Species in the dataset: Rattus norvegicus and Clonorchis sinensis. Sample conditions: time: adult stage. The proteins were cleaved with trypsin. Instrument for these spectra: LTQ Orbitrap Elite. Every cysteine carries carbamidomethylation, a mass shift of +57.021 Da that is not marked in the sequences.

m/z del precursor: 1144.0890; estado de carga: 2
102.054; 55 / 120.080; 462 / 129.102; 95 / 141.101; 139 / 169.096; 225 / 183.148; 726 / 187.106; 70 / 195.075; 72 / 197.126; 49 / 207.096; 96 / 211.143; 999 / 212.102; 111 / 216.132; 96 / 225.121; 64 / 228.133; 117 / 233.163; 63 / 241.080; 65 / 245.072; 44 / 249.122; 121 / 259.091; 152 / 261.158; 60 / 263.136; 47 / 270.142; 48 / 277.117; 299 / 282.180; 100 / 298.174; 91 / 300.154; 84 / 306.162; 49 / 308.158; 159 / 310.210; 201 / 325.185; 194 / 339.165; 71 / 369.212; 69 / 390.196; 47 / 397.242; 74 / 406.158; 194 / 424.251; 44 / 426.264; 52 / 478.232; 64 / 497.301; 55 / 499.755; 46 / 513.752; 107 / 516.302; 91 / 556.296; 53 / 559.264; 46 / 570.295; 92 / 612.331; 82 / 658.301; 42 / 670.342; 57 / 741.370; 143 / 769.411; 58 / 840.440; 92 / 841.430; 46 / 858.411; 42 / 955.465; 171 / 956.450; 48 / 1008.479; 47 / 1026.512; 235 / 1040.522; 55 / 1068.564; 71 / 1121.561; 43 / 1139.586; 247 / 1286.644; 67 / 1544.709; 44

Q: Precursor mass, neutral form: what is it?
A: Computed: 2286.163 Da. Method: (m/z − 1.00728) × 2.

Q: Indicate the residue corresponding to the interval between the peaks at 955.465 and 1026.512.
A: The interval measures 71.047 and matches alanine (A), residue mass 71.037.

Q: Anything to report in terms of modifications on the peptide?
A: None.

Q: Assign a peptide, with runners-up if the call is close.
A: APLSKDEVDALFEELNPLVST
Certainty: 0.99

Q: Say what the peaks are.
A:
mz,ion
102.054,y1-H2O
120.080,immonium F
141.101,a2
169.096,b2
207.096,y2
282.180,b3
298.174,int. PLS
300.154,int. DAL
306.162,y3
310.210,int. PLV
325.185,int. LNP
369.212,b4
397.242,int. PLVS
406.158,int. FEE
424.251,int. NPLV
426.264,int. PLSK
497.301,b5
513.752,b10 2+
516.302,y5
570.295,b11 2+
612.331,b6
741.370,b7
840.440,b8
955.465,b9
1008.479,b10-H2O
1026.512,b10
1121.561,b11-H2O
1139.586,b11
1286.644,b12
1544.709,b14

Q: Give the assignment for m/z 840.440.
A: It is b8 at m/z 840.440: the first 8 residues (APLSKDEV), charge 1+.